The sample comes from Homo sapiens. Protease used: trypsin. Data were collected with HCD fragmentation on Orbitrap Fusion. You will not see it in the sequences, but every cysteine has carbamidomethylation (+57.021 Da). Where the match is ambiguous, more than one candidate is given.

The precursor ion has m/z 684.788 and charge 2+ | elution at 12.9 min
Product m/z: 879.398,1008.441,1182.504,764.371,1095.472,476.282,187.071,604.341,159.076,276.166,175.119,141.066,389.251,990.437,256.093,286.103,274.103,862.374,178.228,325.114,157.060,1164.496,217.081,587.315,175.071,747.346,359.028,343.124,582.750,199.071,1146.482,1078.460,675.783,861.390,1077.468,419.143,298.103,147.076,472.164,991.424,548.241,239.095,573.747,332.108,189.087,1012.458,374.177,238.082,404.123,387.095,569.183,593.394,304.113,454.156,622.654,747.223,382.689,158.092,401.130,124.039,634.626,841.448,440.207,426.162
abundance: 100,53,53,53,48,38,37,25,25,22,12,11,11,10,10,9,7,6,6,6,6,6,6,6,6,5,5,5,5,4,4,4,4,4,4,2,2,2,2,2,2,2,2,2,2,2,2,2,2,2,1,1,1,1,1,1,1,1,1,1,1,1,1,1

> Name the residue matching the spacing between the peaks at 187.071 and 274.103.
The spacing of 87.032 matches serine (S), whose residue mass is 87.032.

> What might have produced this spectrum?
GESSEDCQSLTR
Match probability: 99%
Other possibilities: -

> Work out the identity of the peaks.
SS-CO internal 147.076, SS-H2O internal 157.060, y1-NH3 158.092, a2 159.076, SS internal 175.071, y1 175.119, b2 187.071, ES-CO internal 189.087, ES-H2O internal 199.071, ES internal 217.081, b3-H2O 256.093, b3 274.103, y2 276.166, ESS-H2O internal 286.103, ESS internal 304.113, SED internal 332.108, b4-H2O 343.124, y6-NH3 2+ 374.177, y6 2+ 382.689, y3 389.251, DCQ internal 404.123, SSED internal 419.143, y7 2+ 440.207, b5-H2O 472.164, y4 476.282, y9 2+ 548.241, y10-H2O 2+ 582.750, y5-NH3 587.315, y5 604.341, precursor-H2O 2+ 675.783, b7-H2O 747.223, y6-NH3 747.346, y6 764.371, y7-H2O 861.390, y7-NH3 862.374, y7 879.398, y8-H2O 990.437, y8 1008.441, y9-H2O 1077.468, y9 1095.472, y10-H2O 1164.496, y10 1182.504

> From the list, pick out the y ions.
y1, y2, y3, y4, y5, y6, y7, y8, y9 and y10.